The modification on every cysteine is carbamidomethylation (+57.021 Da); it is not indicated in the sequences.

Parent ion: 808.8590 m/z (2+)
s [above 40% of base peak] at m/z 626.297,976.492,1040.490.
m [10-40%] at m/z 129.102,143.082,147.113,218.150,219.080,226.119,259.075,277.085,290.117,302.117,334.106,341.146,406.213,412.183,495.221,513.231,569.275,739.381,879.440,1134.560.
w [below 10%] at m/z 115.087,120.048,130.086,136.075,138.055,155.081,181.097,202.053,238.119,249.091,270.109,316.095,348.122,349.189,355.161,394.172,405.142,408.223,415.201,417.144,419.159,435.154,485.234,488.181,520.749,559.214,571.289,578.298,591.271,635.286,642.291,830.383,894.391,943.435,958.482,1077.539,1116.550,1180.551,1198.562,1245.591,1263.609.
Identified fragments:
mz,ion
147.11,y1
218.15,y2
349.19,y3
406.21,y4
569.28,y5
626.30,y6
739.38,y7
943.44,y9
1040.49,y10
520.75,y10^2+
1198.56,y12
143.08,b2
290.12,b3
419.16,b4
129.10,y1-H2O
130.09,y1-NH3
879.44,y9-CH4SO
976.49,y10-CH4SO
1077.54,y11-CH4SO
1134.56,y12-CH4SO
1180.55,y12-H2O
591.27,y12-NH3^2+
1263.61,y13-CH4SO
226.12,b3-CH4SO
355.16,b4-CH4SO
412.18,b5-CH4SO
513.23,b6-CH4SO
559.21,b6-H2O
115.09,a2
302.12,internal-PGM(ox)
316.10,internal-M(ox)EG-H2O
334.11,internal-M(ox)EG
348.12,internal-AM(ox)E
405.14,internal-AM(ox)EG
415.20,internal-PGM(ox)I
435.15,internal-M(ox)EGT
635.29,internal-PGM(ox)IGY
136.08,immonium Y
Possible identities: {"AAM(ox)EGTPGM(ox)IGYGMAK": "99%"}
Modified residues: oxidation on M3 and oxidation on M9
Share of listed intensity explained: 73%
Bond coverage: 12 of 15
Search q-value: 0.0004
Species: Spodoptera frugiperda
Neutral mass: 1615.703 Da
Order not fixed by the main ion series: G5-T6, G8-M9

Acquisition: Species in the dataset: Spodoptera frugiperda and Trichoplusia ni. Digestion protease: trypsin. Fragments with a clear isotope pattern were recalculated as singly charged ions.